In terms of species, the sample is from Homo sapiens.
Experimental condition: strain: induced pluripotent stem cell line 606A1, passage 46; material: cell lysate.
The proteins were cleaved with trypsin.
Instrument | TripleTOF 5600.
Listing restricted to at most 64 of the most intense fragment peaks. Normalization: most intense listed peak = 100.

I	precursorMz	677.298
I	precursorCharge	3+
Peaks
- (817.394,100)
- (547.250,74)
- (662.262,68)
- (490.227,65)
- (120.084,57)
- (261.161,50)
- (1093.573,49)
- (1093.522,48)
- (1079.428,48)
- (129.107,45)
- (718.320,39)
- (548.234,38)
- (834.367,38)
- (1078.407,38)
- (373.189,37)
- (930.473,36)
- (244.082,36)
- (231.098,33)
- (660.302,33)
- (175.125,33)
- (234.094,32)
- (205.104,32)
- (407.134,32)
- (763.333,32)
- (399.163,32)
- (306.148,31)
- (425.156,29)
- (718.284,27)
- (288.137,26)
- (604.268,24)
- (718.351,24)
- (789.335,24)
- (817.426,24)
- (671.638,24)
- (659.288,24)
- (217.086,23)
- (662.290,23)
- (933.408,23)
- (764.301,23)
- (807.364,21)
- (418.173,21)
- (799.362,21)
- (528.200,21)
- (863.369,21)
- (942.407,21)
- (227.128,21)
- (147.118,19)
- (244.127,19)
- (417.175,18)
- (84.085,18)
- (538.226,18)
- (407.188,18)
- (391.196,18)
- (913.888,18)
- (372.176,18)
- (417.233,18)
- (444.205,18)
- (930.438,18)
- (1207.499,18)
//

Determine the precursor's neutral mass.
First m/z − 1.00728, then × 3: 2028.872 Da.

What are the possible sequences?
FGTEELFKDEATDGGGDNK [confident]

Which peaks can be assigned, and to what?
120.084  F immonium
244.127  y2-NH3
261.161  y2
288.137  b3-H2O
306.148  b3
417.175  b4-H2O
490.227  y5
547.250  y6
662.290  y7
671.638  p-NH3+++
763.333  y8
799.362  b15++
834.367  y9
933.408  b18-H2O++
942.407  b18++

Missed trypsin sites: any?
1 found, after K8.

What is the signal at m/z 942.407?
m/z 942.407 represents b18++, namely the first 18 residues (FGTEELFKDEATDGGGDN), charge 2+.